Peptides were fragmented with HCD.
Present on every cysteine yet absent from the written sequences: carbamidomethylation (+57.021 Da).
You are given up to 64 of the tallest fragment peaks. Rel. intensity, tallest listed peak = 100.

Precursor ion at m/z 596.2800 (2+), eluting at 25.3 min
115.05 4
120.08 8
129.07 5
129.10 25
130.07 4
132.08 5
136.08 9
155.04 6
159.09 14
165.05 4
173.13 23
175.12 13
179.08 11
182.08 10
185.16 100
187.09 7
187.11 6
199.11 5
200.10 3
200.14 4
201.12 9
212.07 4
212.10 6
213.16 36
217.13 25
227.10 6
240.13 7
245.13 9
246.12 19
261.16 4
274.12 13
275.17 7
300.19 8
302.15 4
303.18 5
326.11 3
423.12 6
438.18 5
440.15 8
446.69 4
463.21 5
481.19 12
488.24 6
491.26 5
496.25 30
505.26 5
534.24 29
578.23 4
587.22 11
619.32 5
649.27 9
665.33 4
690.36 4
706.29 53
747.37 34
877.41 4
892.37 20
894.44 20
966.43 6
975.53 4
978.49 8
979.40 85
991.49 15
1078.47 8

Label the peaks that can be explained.
175.12: y1 +R, 303.18: y3 +GA, 463.21: y4 +C, 534.24: y5 +A, 649.27: y6 +D, 706.29: y7 +G, 892.37: y8 +W, 446.69: y8++, 979.40: y9 +S, 1078.47: y10 +V, 213.16: b2 +IV, 300.19: b3 +S, 438.18: y8-NH3++, 185.16: a2, 129.07: internal GA, 187.11: internal VS, 246.12: internal SW-CO, 274.12: internal SW, 159.09: immonium W

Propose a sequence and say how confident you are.
IVSWGDACGAR - 0.99

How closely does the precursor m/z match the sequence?
The calculated m/z is 596.2824, so the error is -4.0 ppm.

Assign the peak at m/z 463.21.
The peak at m/z 463.21 comes from y4, that is, the last 4 residues (CGAR), charge 1+.